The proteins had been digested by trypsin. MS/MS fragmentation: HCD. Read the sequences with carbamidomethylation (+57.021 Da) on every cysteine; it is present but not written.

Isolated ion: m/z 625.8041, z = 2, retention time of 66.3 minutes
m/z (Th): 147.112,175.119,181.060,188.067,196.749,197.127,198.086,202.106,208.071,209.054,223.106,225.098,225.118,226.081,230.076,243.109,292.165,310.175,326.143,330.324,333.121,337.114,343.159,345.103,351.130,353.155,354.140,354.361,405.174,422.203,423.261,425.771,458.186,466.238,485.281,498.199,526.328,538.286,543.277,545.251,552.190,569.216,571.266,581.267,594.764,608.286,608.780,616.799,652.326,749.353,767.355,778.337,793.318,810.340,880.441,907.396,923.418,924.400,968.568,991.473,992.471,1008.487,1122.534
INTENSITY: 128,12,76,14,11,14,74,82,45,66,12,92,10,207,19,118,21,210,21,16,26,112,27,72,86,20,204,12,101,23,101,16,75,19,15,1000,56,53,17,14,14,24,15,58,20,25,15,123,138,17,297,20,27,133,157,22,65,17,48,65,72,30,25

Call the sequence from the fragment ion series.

The precursor has m/z 625.8041 and charge 2+, which gives a neutral mass of 1249.594 Da.

y series, C-terminal residue first, counted from water plus a proton (19.018):
y1 147.112: +128.094 = K
y2 310.175: +163.063 = Y
y3 423.261: +113.086 = L/I
y4 538.286: +115.025 = D
y5 652.326: +114.040 = N
y6 767.355: +115.029 = D
y7 880.441: +113.086 = L/I
y8 1008.487: +128.046 = Q
y9 1122.534: +114.047 = N
From the last y ion to the intact peptide (MH+): 128.07 = Q

Peptide matched to the spectrum: QNQLDNDLYK, computed mass 1249.594 Da. The ladders do not distinguish L from I.

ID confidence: 99%
Fragment assignments: 147.112 -> y1 +K, 310.175 -> y2 +Y, 423.261 -> y3 +L, 538.286 -> y4 +D, 652.326 -> y5 +N, 767.355 -> y6 +D, 880.441 -> y7 +L, 1008.487 -> y8 +Q, 1122.534 -> y9 +N, 243.109 -> b2 +QN, 292.165 -> y2-H2O, 749.353 -> y6-H2O, 991.473 -> y8-NH3, 225.098 -> b2-H2O, 226.081 -> b2-NH3, 353.155 -> b3-H2O, 354.140 -> b3-NH3, 466.238 -> b4-H2O, 581.267 -> b5-H2O, 810.340 -> b7-H2O, 923.418 -> b8-H2O, 924.400 -> b8-NH3, 616.799 -> parent-H2O++, 230.076 -> int(DN), 343.159 -> int(LDN), 345.103 -> int(DND), 458.186 -> int(LDND), 992.471 -> y8-NH3 isotope